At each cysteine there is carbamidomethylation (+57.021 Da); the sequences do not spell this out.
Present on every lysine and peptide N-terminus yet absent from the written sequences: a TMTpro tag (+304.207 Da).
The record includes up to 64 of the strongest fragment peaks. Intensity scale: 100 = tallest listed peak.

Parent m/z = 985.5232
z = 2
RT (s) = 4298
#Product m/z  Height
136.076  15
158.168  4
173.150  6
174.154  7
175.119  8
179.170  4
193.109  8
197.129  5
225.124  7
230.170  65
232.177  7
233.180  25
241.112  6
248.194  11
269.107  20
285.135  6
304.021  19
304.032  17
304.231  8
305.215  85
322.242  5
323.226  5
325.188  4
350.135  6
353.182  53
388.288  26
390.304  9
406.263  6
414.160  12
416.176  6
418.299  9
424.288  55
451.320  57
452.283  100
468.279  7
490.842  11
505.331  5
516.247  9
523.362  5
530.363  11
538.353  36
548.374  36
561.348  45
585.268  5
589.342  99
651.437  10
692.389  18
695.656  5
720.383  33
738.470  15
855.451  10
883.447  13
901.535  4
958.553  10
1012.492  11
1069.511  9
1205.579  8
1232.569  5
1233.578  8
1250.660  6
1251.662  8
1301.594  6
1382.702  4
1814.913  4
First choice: FHMYEGYSLSK, probability 99%
Modifications: only the fixed ones | Monoisotopic mass: 1969.0265 Da | Mass error: +2.7 ppm | Backbone bonds with an ion: 10 of 10 | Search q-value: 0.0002 | Protein match: Purine nucleoside phosphorylase (Pnp, P85973) | Protein's organism: Rattus norvegicus | Neutral mass: 1969.032 Da
Peak annotations:
  136.076 Imm-Y
  241.112 int. HM-28
  269.107 int. HM
  305.215 whole tag
  350.135 int. YEG
  424.288 a1
  451.320 y1
  452.283 b1
  538.353 y2
  561.348 a2
  589.342 b2
  651.437 y3
  692.389 a3
  720.383 b3
  738.470 y4
  855.451 a4
  883.447 b4
  901.535 y5
  958.553 y6
  1012.492 b5
  1069.511 b6
  1232.569 b7
  1250.660 y8
  1251.662 y8+i
  1301.594 b8-18

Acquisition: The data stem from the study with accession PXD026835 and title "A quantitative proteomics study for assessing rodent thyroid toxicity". The sample originates from Rattus norvegicus. Experimental condition: strain: Wistar (RjHan:WI), male; material: liver; fraction: 1. The digestion used trypsin. Data were collected with HCD fragmentation on Q Exactive HF.